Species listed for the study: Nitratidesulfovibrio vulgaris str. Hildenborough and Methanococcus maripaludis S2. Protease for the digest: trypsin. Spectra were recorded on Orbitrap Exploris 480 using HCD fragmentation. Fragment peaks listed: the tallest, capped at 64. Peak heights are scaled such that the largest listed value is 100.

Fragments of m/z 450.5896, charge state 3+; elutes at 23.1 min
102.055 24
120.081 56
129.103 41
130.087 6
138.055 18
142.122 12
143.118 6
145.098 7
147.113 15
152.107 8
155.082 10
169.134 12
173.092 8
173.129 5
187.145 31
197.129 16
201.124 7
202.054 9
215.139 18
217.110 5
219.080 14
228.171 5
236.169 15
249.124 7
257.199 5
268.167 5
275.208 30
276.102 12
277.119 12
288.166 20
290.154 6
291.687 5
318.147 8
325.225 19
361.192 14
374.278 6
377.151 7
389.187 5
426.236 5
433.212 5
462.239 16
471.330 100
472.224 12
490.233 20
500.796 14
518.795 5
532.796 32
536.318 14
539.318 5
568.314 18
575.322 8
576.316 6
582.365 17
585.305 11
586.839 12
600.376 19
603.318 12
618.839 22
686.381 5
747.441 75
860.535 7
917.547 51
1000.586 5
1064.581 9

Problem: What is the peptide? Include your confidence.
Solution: {"LTAM(ox)GIFEPVKK": 0.99}

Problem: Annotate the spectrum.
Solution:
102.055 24 E immonium
120.081 56 F immonium
129.103 41 y1-H2O
130.087 6 y1-NH3
138.055 18 ?
142.122 12 ?
143.118 6 ?
145.098 7 internal TA-CO
147.113 15 y1
152.107 8 ?
155.082 10 internal TA-H2O
169.134 12 ?
173.092 8 internal TA
173.129 5 ?
187.145 31 a2
197.129 16 b2-H2O
201.124 7 ?
202.054 9 ?
215.139 18 b2
217.110 5 ?
219.080 14 internal AM(ox)
228.171 5 internal VK
236.169 15 y4++
249.124 7 internal FE-CO
257.199 5 y2-H2O
268.167 5 b3-H2O
275.208 30 y2
276.102 12 internal AM(ox)G
277.119 12 internal FE
288.166 20 ?
290.154 6 ?
291.687 5 y5-H2O++
318.147 8 internal M(ox)GI
325.225 19 internal PVK
361.192 14 ?
374.278 6 y3
377.151 7 internal TAM(ox)G
389.187 5 internal AM(ox)GI
426.236 5 b5-CH4SO
433.212 5 b4
462.239 16 a5
471.330 100 y4
472.224 12 b5-H2O
490.233 20 b5
500.796 14 y9-CH4SO++
518.795 5 ?
532.796 32 y9++
536.318 14 y10-CH4SO++
539.318 5 b6-CH4SO
568.314 18 y10++
575.322 8 a6
576.316 6 ?
582.365 17 y5-H2O
585.305 11 b6-H2O
586.839 12 y11-CH4SO++
600.376 19 y5
603.318 12 b6
618.839 22 y11++
686.381 5 ?
747.441 75 y6
860.535 7 ?
917.547 51 y8
1000.586 5 y9-CH4SO
1064.581 9 y9

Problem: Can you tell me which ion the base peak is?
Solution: Assignment for m/z 471.330: y4, i.e. the last 4 residues (PVKK), charge 1+.